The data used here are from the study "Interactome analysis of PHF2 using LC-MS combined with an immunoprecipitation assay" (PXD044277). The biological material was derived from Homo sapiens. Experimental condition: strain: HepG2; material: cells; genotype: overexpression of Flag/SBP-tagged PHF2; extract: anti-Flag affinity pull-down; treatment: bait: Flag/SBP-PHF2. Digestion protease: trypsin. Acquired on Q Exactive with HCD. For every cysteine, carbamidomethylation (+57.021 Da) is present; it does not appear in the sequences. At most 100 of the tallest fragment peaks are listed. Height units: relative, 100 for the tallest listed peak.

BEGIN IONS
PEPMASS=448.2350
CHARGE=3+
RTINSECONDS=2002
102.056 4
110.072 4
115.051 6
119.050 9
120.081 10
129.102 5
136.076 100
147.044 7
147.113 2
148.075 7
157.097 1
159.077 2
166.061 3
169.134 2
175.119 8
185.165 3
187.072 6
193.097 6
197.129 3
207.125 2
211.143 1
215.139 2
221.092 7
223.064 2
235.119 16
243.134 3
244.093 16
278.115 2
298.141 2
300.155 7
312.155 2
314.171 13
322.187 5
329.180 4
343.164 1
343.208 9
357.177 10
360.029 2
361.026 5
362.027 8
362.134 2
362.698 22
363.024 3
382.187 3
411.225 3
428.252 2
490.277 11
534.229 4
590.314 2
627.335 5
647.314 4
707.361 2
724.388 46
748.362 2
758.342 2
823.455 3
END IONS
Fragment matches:
immonium Y	136.076
y6	724.388
y6 2+	362.698
int GGE	244.093
int PH	235.119
y5 2+	314.171
y4	490.277
immonium F	120.081
int GGEL	357.177
y3	343.208
y1	175.119
int GEL	300.155
b2	221.092
int GE	187.072
a2	193.097
int GG	115.051
y5	627.335
immonium H	110.072
immonium E	102.056
int EL	243.134
int VP	197.129
y7	823.455
int PHF	382.187
int PH-CO	207.125
int VP-CO	169.134
b3	278.115
int GE-CO	159.077
y11 2+	590.314
y6-NH3	707.361
int EL-CO	215.139
Peptide: YGGELVPHFPAR (prob. 0.99)
PTMs: none
Monoisotopic mass: 1341.6830 Da
Error: +0.1 ppm
Share of listed intensity explained: 79%
Backbone bonds with an ion: 9 of 11
Measured neutral mass: 1341.683 Da